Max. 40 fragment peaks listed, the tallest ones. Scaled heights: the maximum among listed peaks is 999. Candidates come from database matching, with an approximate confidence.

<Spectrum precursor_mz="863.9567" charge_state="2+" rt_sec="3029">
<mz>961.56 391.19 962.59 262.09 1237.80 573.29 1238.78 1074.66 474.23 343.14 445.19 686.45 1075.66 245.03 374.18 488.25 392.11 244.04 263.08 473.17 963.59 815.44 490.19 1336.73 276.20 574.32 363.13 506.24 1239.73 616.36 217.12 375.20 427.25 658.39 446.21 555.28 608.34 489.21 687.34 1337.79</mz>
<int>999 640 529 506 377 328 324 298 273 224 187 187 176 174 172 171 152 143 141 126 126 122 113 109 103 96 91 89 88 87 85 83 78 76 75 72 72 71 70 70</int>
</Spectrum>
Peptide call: FNEVYLPTFQVIEK (confidence 99%)
Cleavages seen: 8 of 13
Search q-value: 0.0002
Protein's organism: Ruminiclostridium cellulolyticum
Residues whose order the peaks leave open: F1-N2, P7-F9, V11-I12, E13-K14
Peak annotations: y8 at 961.56; b3 at 391.19; y8 iso1 at 962.59; b2 at 262.09; y10 at 1237.80; y10 iso1 at 1238.78; y9 at 1074.66; y9 iso1 at 1075.66; b2-NH3 at 245.03; b3-NH3 at 374.18; y4 at 488.25; b3 iso1 at 392.11; b2-H2O at 244.04; b4-NH3 at 473.17; b4 at 490.19; y11 at 1336.73; y2 at 276.20; a3 at 363.13; y5 at 616.36; y4 iso1 at 489.21; y11 iso1 at 1337.79

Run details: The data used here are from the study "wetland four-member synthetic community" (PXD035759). Sample details: organism: Ruminiclostridium cellulolyticum + Desulfovibrio vulgaris + Methanospirillum hungatei + Methanosaeta concilii; strain: H10 + Hildenborough + JF-1 + GP6; material: cells (quad-culture cell pellet); medium: modified VM medium with 10 g/L cellulose. Proteins were digested with trypsin. Instrument: LTQ Orbitrap Elite, HCD. Fragment masses are of low resolution, good to about 0.5 m/z.